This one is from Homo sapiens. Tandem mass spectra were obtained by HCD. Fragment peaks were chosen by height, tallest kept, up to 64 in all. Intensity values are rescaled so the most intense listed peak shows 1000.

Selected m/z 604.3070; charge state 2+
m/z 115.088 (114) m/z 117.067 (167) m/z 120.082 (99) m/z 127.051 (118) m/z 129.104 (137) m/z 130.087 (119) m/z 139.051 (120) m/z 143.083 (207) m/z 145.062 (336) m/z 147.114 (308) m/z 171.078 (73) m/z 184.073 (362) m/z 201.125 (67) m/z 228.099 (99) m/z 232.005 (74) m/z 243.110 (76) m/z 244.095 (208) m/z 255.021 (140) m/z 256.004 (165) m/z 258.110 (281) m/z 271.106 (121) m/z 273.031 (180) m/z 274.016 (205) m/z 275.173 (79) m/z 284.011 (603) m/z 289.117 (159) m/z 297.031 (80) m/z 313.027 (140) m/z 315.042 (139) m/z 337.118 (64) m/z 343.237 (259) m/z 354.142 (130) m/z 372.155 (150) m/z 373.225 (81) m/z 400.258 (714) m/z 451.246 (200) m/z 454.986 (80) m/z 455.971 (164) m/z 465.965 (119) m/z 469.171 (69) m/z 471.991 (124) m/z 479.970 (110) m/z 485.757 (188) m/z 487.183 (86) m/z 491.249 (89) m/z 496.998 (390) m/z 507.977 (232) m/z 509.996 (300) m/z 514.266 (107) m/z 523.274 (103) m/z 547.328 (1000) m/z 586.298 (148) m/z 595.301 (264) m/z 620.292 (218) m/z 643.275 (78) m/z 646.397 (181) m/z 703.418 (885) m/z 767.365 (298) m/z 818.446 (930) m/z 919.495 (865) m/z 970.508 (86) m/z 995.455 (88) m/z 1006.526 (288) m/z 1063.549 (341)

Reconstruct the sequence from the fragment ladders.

A neutral mass of 1206.599 Da follows from the precursor at m/z 604.3070 with charge 2+.

From the C-terminus, the y series, with water plus one proton (19.018) as its origin:
y1 147.114: +128.096 = K
y3 343.237: +196.123 = perhaps P + V (order unknown)
y4 400.258: +57.021 = G
y5 547.328: +147.070 = F
y6 646.397: +99.069 = V
y7 703.418: +57.021 = G
y8 818.446: +115.028 = D
y9 919.495: +101.049 = T
y10 1006.526: +87.031 = S
y11 1063.549: +57.023 = G
From the end of the y ladder to the whole peptide (MH+): 144.06 = perhaps G + S (order unknown)

Starting from a proton (1.007), the b series reads from the N-terminus:
b2 145.062: +144.055 = perhaps G + S (order unknown)
b4 289.117: +144.055 = perhaps G + S (order unknown)

These steps get as far as <gap 144.055>GSTDGVFG<gap 196.123>K, leaving the gaps open.

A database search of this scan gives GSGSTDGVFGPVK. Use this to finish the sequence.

144.055: GS, 144.053 by calculation
196.123: PV, 196.121 by calculation
Peptide mass: 1206.588 Da (calculated).

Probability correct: 0.99
Fragment annotation: 147.114 y1, 343.237 y3, 400.258 y4, 547.328 y5, 646.397 y6, 703.418 y7, 818.446 y8, 919.495 y9, 1006.526 y10, 1063.549 y11, 145.062 b2, 289.117 b4, 129.104 y1-H2O, 130.087 y1-NH3, 451.246 y9-H2O²⁺, 523.274 y11-H2O²⁺, 127.051 b2-H2O, 184.073 b3-H2O, 271.106 b4-H2O, 372.155 b5-H2O, 487.183 b6-H2O, 643.275 b8-H2O, 117.067 a2, 595.301 p-H2O²⁺, 120.082 Imm-F